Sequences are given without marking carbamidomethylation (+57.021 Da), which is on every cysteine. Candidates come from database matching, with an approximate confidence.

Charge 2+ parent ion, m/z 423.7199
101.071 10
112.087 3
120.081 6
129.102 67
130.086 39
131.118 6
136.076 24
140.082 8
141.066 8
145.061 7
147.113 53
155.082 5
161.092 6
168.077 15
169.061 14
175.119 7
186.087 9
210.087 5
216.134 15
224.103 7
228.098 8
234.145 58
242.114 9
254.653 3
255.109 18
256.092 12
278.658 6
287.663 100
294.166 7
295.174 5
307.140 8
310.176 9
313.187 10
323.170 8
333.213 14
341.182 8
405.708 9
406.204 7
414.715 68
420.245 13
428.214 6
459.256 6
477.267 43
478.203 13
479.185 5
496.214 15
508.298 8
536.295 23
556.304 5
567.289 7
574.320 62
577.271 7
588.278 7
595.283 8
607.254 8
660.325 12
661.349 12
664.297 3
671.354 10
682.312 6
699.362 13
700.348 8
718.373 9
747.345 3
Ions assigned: 147.11 -> y1; 234.15 -> y2; 333.21 -> y3; 420.25 -> y4; 477.27 -> y5; 574.32 -> y6; 287.66 -> y6 2+; 661.35 -> y7; 718.37 -> y8; 186.09 -> b2; 129.10 -> y1-H2O; 130.09 -> y1-NH3; 216.13 -> y2-H2O; 459.26 -> y5-H2O; 556.30 -> y6-H2O; 278.66 -> y6-H2O 2+; 168.08 -> b2-H2O; 169.06 -> b2-NH3; 255.11 -> b3-H2O; 256.09 -> b3-NH3; 496.21 -> b6-H2O; 595.28 -> b7-H2O; 682.31 -> b8-H2O; 101.07 -> a1; 414.72 -> precursor-H2O 2+; 145.06 -> int(GS); 155.08 -> int(PG); 224.10 -> int(GSP-H2O); 242.11 -> int(GSP); 341.18 -> int(PGSV); 428.21 -> int(PGSVS)
Proposed peptide: QGSPGSVSK
Estimated confidence: confident
PTMs: none
Precursor mass error: +1.1 ppm
Bonds covered: 8 of 8
Protein match: Insulin-like growth factor 2 mRNA-binding protein 3 (IGF2BP3, O00425)
Organism: Homo sapiens

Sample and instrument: Sample from Homo sapiens. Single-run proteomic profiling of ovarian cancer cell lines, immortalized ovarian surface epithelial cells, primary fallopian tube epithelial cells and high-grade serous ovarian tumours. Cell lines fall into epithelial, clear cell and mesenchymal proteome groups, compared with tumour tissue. The sample: material: cell line; strain: OVISE. The digest was prepared with trypsin. MS2 fragmentation method: HCD.